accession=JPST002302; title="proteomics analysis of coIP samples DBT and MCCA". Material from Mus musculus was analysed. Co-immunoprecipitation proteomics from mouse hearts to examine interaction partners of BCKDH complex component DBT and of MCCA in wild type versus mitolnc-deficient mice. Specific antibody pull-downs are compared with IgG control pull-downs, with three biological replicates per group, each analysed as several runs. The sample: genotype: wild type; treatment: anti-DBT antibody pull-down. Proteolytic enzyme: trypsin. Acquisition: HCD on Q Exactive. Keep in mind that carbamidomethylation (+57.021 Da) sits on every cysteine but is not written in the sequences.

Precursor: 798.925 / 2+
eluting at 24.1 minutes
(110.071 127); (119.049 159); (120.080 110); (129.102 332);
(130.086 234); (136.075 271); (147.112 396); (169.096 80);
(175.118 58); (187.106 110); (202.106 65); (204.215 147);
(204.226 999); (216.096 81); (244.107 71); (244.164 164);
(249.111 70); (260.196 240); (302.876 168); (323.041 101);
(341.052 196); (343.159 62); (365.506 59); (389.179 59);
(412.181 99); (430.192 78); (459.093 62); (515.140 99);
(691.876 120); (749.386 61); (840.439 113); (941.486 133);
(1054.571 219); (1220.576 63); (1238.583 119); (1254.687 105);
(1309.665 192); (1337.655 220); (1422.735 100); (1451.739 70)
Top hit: VDQSILTGESVSVIK and a sodium ion in place of a proton (+21.982 Da), position not fixed by the fragments, probability 0.90
Annotation:
ion	m/z
y1-H2O	129.102
y1-NH3	130.086
y1	147.112
a2	187.106
y2	260.196
b3	343.159
b4-H2O	412.181
b4	430.192
y13²⁺	691.876
y14²⁺	749.386
y8	840.439
y9	941.486
y10	1054.571
b12-H2O	1220.576
b12	1238.583
y12	1254.687
b13	1337.655